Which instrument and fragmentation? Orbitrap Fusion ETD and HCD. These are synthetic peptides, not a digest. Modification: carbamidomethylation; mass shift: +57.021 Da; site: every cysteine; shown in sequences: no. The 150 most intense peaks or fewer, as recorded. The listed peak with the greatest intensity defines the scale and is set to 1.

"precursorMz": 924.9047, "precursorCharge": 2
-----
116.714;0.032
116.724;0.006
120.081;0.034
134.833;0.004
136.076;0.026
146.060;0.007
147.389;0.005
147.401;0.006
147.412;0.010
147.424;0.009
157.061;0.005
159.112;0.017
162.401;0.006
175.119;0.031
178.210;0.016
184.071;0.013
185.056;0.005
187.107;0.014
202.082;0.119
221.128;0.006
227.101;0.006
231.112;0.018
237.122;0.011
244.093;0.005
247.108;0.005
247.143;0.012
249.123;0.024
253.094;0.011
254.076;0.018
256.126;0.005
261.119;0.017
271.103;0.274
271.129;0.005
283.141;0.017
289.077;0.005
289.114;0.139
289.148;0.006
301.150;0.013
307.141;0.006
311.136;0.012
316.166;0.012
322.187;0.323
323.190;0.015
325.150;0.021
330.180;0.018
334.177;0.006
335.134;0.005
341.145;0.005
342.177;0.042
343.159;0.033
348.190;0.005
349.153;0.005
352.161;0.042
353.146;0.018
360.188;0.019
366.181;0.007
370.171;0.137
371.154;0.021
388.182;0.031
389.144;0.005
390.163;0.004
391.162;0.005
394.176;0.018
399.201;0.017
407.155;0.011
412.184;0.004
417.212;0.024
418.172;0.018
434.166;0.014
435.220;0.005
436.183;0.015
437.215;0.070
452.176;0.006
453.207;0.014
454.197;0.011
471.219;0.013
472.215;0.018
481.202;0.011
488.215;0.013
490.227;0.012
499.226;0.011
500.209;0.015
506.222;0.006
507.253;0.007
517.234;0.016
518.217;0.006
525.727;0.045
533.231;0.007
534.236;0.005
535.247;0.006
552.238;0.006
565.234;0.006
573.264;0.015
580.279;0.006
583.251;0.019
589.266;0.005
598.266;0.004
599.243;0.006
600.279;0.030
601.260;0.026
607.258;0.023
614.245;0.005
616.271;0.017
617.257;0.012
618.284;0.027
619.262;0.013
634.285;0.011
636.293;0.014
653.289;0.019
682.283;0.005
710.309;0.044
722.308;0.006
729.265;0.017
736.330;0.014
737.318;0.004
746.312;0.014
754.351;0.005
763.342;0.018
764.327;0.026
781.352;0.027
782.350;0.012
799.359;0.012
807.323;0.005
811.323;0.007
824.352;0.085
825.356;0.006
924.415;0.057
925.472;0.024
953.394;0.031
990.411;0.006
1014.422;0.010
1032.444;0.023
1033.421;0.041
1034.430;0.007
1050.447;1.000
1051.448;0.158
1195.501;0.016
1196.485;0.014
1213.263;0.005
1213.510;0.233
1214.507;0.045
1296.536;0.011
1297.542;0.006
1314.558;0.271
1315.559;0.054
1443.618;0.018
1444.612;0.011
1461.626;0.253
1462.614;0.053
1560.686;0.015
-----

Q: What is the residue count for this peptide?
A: 16 residues long.

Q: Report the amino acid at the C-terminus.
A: Arginine, written R.

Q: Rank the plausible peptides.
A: SNSVFTYPENGTDDFR
Match probability: 0.99
Not ruled out: -

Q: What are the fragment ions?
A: 120.081 is imm. F, 136.076 is imm. Y, 159.112 is int. SV-CO, 175.119 is y1+, 184.071 is b2-H2O+, 185.056 is b2-NH3+, 187.107 is int. SV, 202.082 is b2+, 221.128 is int. FT-CO, 227.101 is int. PE, 231.112 is int. FT-H2O, 244.093 is int. EN, 247.143 is int. VF, 249.123 is int. FT, 261.119 is a3+, 271.103 is b3-H2O+, 283.141 is int. NSV-H2O, 289.114 is b3+, 301.150 is int. NSV, 316.166 is int. SVF-H2O, 322.187 is y2+, 323.190 is y2+ M+1, 330.180 is int. VFT-H2O, 334.177 is int. SVF, 341.145 is int. PEN, 348.190 is int. VFT, 360.188 is a4+, 370.171 is b4-H2O+, 371.154 is b4-NH3+, 388.182 is b4+, 390.163 is int. YPE, 394.176 is int. FTY-H2O, 412.184 is int. FTY, 435.220 is int. SVFT, 437.215 is y3+, 507.253 is a5+, 517.234 is b5-H2O+, 525.727 is y9++, 534.236 is y4-H2O+, 535.247 is b5+, 552.238 is y4+, 607.258 is y10++, 614.245 is int. PENGTD, 618.284 is b6-H2O+, 636.293 is b6+, 653.289 is y5+, 710.309 is y6+, 722.308 is y12-H2O++, 781.352 is b7-H2O+, 782.350 is b7-H2O+ M+1, 799.359 is b7+, 807.323 is y7-NH3+, 824.352 is y7+, 825.356 is y7+ M+1, 953.394 is y8+, 1032.444 is y9-H2O+, 1033.421 is y9-NH3+, 1034.430 is y9-NH3+ M+1, 1050.447 is y9+, 1051.448 is y9+ M+1, 1195.501 is y10-H2O+, 1196.485 is y10-H2O+ M+1, 1213.510 is y10+, 1214.507 is y10+ M+1, 1296.536 is y11-H2O+, 1297.542 is y11-H2O+ M+1, 1314.558 is y11+, 1315.559 is y11+ M+1, 1443.618 is y12-H2O+, 1444.612 is y12-H2O+ M+1, 1461.626 is y12+, 1462.614 is y12+ M+1, 1560.686 is y13+

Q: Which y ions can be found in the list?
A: y1, y2, y3, y4, y5, y6, y7, y8, y9, y10, y11, y12 and y13.